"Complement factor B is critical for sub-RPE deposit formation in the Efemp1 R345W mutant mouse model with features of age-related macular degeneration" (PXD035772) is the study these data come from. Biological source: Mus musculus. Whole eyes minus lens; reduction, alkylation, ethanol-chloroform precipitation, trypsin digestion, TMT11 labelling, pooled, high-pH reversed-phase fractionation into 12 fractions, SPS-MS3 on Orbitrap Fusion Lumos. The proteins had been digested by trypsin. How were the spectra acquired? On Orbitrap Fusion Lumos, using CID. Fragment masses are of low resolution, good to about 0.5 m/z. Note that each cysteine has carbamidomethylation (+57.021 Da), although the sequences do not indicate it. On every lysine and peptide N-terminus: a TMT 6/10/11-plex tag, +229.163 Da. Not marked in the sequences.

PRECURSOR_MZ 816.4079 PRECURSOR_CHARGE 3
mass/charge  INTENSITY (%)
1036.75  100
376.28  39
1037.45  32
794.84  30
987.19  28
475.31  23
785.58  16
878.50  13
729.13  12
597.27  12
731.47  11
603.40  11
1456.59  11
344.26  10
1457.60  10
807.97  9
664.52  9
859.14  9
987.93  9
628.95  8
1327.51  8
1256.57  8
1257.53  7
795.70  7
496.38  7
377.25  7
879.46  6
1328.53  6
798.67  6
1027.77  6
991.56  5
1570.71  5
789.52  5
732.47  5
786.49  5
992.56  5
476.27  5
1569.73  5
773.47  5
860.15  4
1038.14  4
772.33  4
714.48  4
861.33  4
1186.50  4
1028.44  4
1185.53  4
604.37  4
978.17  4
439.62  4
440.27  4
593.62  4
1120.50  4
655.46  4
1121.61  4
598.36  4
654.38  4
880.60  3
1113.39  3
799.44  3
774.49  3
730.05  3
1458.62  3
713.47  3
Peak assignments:
* 376.28 = y(1) +K
* 475.31 = y(2) +V
* 603.40 = y(3) +Q
* 731.47 = y(4) +Q
* 878.50 = y(5) +M[+15.9949]
* 991.56 = y(6) +L
* 496.38 = y(6)++
* 1120.50 = y(7) +E
* 344.26 = b(1) +N
* 597.27 = b(4) +PGV
* 654.38 = b(5) +G
* 1185.53 = b(10)
* 1256.57 = b(11) +A
* 628.95 = b(11)++
* 1327.51 = b(12) +A
* 664.52 = b(12)++
* 1456.59 = b(13) +E
* 729.13 = b(13)++
* 1569.73 = b(14) +L
* 785.58 = b(14)++
* 859.14 = b(15)++ +M[+15.9949]
* 987.19 = b(17)++ +QQ
* 1036.75 = b(18)++ +V
* 713.47 = y(4)-H2O
* 714.48 = y(4)-NH3
* 655.46 = b(12)-H2O++
* 377.25 = y(1) iso1
* 476.27 = y(2) iso1
* 598.36 = b(4) iso1
* 604.37 = y(3) iso1
* 732.47 = y(4) iso1
* 879.46 = y(5) iso1
* 1257.53 = b(11) iso1
* 1328.53 = b(12) iso1
* 1457.60 = b(13) iso1
* 1570.71 = b(14) iso1
Best hit: NPGVGN[+0.9840]GDDEAAELM[+15.9949]QQVK (80%); none of these (20%)